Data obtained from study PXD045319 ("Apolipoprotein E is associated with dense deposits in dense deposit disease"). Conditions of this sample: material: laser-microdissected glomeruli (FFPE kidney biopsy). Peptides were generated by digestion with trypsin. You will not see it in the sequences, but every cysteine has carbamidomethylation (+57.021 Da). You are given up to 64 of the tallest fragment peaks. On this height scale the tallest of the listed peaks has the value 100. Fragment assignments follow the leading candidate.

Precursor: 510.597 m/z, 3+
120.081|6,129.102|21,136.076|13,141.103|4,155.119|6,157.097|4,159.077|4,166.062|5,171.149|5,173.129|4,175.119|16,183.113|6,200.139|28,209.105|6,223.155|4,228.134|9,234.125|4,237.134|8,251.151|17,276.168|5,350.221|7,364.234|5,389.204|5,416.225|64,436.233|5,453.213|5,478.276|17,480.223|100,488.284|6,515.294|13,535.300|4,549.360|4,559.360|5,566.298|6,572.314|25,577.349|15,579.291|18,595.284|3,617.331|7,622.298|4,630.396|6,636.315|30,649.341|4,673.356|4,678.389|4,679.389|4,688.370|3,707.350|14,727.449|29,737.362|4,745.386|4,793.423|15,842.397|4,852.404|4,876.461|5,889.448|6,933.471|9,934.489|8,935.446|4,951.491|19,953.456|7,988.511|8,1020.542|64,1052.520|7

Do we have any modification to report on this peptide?
Yep: oxidation on M12.

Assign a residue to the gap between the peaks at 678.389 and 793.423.
The gap equals 115.034 and corresponds to aspartate (D), which has a residue mass of 115.027.

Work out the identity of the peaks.
175.119 (y1), 276.168 (y2), 480.223 (y4), 579.291 (y5), 636.315 (y6), 737.362 (y7), 1052.520 (y10), 595.284 (y11++), 228.134 (b2), 478.276 (b4), 577.349 (b5), 678.389 (b6), 793.423 (b7), 951.491 (b9), 416.225 (y4-CH4SO), 515.294 (y5-CH4SO), 572.314 (y6-CH4SO), 988.511 (y10-CH4SO), 876.461 (b8-H2O), 933.471 (b9-H2O), 200.139 (a2), 129.102 (int GV-CO), 157.097 (int GV), 159.077 (int TG), 223.155 (int LH-CO), 237.134 (int HV), 251.151 (int LH), 350.221 (int LHV), 364.234 (int LLH), 453.213 (int HVTD)

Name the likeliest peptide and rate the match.
* NLLHVTDTGVGM(+15.99)TR	0.99

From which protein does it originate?
Endoplasmin (HSP90B1, P14625), residues 143 to 156.

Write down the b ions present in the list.
b2, b4, b5, b6, b7 and b9.